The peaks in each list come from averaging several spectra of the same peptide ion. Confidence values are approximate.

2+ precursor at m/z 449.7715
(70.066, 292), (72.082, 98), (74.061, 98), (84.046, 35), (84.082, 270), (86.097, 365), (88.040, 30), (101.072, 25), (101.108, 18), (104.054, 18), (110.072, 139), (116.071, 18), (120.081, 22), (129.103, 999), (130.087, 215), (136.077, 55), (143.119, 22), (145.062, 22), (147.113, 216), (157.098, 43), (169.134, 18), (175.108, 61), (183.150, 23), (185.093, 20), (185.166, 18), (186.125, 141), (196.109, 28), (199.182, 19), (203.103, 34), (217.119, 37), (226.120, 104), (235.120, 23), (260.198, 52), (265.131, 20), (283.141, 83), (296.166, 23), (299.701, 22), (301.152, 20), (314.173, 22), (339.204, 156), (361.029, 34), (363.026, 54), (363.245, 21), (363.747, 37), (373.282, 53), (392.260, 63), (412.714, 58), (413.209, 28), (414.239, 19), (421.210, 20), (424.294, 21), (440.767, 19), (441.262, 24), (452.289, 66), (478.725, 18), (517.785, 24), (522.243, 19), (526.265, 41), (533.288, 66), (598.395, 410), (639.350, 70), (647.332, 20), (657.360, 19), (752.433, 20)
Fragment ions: 147.113 is y1; 260.198 is y2; 373.282 is y3; 598.395 is y5; 299.701 is y5 2+; 363.747 is y6 2+; 392.260 is y7 2+; 301.152 is b3; 526.265 is b5; 639.350 is b6; 752.433 is b7; 129.103 is y1-H2O; 130.087 is y1-NH3; 283.141 is b3-H2O; 88.040 is a1; 145.062 is a2; 440.767 is precursor-H2O 2+; 441.262 is precursor-NH3 2+; 339.204 is internal PQL; 452.289 is internal PQLL; 70.066 is immonium P; 84.046 is immonium Q-NH3; 84.082 is immonium K-NH3; 86.097 is immonium L/I; 101.072 is immonium Q; 101.108 is immonium K
Proposed peptide: DGKPQLLK (prob. 0.99)
Molecular formula: C40H71N11O12 | Share of listed intensity explained: 70% | Backbone bonds with an ion: 6 of 7 | Residues the ladder does not order: P4-Q5

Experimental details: The analysed material came from Escherichia coli. Fragmentation: HCD.